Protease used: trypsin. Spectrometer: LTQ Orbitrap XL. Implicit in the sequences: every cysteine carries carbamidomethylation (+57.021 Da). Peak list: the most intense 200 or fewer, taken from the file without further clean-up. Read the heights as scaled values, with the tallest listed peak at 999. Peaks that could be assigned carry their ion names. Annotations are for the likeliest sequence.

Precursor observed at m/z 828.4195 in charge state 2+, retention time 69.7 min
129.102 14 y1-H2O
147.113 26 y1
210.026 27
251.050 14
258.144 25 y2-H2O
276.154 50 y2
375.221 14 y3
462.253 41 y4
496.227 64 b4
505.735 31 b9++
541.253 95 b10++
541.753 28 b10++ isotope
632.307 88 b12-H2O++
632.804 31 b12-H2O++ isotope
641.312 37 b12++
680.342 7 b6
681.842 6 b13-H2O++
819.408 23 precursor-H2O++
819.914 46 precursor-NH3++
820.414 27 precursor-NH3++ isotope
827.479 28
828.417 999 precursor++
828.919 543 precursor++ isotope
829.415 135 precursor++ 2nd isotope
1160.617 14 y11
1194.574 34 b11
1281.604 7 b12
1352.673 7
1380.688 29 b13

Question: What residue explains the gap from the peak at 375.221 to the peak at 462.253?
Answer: The separation is 87.032, consistent with serine (S) at residue mass 87.032.

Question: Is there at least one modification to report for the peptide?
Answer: Modifications to report: none.

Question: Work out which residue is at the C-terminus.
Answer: Lysine, symbol K.

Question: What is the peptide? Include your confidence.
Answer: RSHDALSENALSVEK
Reliability: 99%

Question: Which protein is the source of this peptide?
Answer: Large ribosomal subunit protein bL32 (rpmF, Q88LL9), residues 17 to 31.